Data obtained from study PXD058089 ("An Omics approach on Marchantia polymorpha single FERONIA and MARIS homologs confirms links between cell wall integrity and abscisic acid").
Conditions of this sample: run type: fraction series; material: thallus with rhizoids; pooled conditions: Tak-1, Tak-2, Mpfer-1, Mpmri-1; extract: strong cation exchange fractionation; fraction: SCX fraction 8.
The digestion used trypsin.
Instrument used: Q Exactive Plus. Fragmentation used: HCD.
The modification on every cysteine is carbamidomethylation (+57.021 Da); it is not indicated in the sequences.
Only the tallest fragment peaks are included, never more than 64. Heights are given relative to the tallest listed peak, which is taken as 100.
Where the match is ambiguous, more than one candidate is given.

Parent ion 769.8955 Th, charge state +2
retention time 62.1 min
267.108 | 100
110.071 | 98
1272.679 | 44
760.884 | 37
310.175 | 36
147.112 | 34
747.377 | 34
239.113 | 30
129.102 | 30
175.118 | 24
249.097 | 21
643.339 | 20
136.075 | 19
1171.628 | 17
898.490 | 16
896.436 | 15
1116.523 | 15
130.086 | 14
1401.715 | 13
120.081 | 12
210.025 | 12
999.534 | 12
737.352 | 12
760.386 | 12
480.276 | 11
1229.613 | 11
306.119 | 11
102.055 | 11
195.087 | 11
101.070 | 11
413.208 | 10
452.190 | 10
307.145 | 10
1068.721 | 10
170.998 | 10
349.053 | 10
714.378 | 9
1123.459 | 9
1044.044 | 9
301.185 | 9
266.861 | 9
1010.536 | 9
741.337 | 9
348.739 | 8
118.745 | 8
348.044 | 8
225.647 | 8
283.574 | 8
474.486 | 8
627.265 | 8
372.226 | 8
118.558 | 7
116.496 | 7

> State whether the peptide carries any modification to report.
The answer is no.

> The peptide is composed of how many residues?
The peptide has 14 residues.

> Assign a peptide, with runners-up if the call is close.
HETTATALAYGIYK (prob. 99%)

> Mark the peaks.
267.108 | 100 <b2>
110.071 | 98 <imm. H>
1272.679 | 44 <y12>
760.884 | 37 <parent-H2O²⁺>
310.175 | 36 <y2>
147.112 | 34 <y1>
747.377 | 34 <none>
239.113 | 30 <a2>
129.102 | 30 <y1-H2O>
175.118 | 24 <none>
249.097 | 21 <b2-H2O>
643.339 | 20 <y5>
136.075 | 19 <imm. Y>
1171.628 | 17 <y11>
898.490 | 16 <y8>
896.436 | 15 <b9>
1116.523 | 15 <b11>
130.086 | 14 <y1-NH3>
1401.715 | 13 <y13>
120.081 | 12 <none>
210.025 | 12 <none>
999.534 | 12 <y9>
737.352 | 12 <none>
760.386 | 12 <none>
480.276 | 11 <y4>
1229.613 | 11 <b12>
306.119 | 11 <none>
102.055 | 11 <imm. E>
195.087 | 11 <none>
101.070 | 11 <none>
413.208 | 10 <b8²⁺>
452.190 | 10 <none>
307.145 | 10 <none>
1068.721 | 10 <none>
170.998 | 10 <none>
349.053 | 10 <none>
714.378 | 9 <y6>
1123.459 | 9 <none>
1044.044 | 9 <none>
301.185 | 9 <none>
266.861 | 9 <none>
1010.536 | 9 <none>
741.337 | 9 <none>
348.739 | 8 <none>
118.745 | 8 <none>
348.044 | 8 <none>
225.647 | 8 <none>
283.574 | 8 <none>
474.486 | 8 <none>
627.265 | 8 <none>
372.226 | 8 <none>
118.558 | 7 <none>
116.496 | 7 <none>

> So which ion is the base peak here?
That's b2 at m/z 267.108, in other words the first 2 residues (HE), charge 1+.

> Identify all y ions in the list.
y1, y2, y4, y5, y6, y8, y9, y11, y12 and y13.

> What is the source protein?
Uncharacterized protein (AXG93_4003s1130, A0A176WB30), residues 172 to 185 (not unique: other genes encoding it, 2).